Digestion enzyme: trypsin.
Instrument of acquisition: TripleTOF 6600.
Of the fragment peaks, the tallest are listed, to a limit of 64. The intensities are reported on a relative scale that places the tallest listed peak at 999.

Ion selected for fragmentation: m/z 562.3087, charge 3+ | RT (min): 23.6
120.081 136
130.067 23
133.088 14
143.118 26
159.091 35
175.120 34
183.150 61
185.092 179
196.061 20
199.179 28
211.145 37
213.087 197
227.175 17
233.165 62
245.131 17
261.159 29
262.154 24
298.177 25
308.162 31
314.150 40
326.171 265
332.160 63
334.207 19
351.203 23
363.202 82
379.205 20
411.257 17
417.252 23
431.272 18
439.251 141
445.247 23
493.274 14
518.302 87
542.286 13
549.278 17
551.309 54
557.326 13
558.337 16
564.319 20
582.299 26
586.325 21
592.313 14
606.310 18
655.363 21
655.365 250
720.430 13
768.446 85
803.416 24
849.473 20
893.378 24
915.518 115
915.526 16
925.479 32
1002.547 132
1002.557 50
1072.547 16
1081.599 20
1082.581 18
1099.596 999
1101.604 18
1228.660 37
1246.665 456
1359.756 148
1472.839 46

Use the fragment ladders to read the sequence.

Precursor at m/z 562.3087 and 3+, hence neutral mass 1683.904 Da.

From the C-terminus, the y series, with water plus one proton (19.018) as its origin:
y1 175.120: +156.102 = R
y3 431.272: +256.152 = possibly K + Q
y4 518.302: +87.030 = S
y5 655.363: +137.061 = H
y6 768.446: +113.083 = L/I
y7 915.518: +147.072 = F
y8 1002.547: +87.029 = S
y9 1099.596: +97.049 = P
y10 1246.665: +147.069 = F
y11 1359.756: +113.091 = L/I
y12 1472.839: +113.083 = L/I
The whole peptide (MH+) lies 212.07 above the last y ion, matching possibly D + P

The b series is read from the N-terminus and starts from a proton (1.007):
b2 213.087: +212.080 = possibly D + P
b3 326.171: +113.084 = L/I
b4 439.251: +113.080 = L/I
b5 586.325: +147.074 = F

Combined: [212.080]LLFPSFLHS[256.152]R. These steps give only the mass of each gap. Any L could be I.

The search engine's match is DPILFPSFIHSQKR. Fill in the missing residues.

- DP: calculated 212.080, observed 212.080
- QK: calculated 256.154, observed 256.152
Calculated mass 1683.910 Da; observed 1683.904 Da.

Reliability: 99%
Marked peaks:
m/z 175.120: y(1)
m/z 431.272: y(3)
m/z 518.302: y(4)
m/z 655.363: y(5)
m/z 768.446: y(6)
m/z 915.518: y(7)
m/z 1002.547: y(8)
m/z 1099.596: y(9)
m/z 1246.665: y(10)
m/z 1359.756: y(11)
m/z 1472.839: y(12)
m/z 213.087: b(2)
m/z 326.171: b(3)
m/z 439.251: b(4)
m/z 586.325: b(5)
m/z 1081.599: y(9)-H2O
m/z 1082.581: y(9)-NH3
m/z 1228.660: y(10)-H2O
m/z 308.162: b(3)-H2O
m/z 185.092: a(2)
m/z 298.177: a(3)
m/z 411.257: a(4)
m/z 183.150: int. PI-CO
m/z 199.179: int. IL-CO
m/z 211.145: int. PI
m/z 227.175: int. IL
m/z 233.165: int. LF-CO
m/z 261.159: int. LF
m/z 314.150: int. FPS-H2O
m/z 332.160: int. FPS
m/z 445.247: int. LFPS
m/z 120.081: immonium F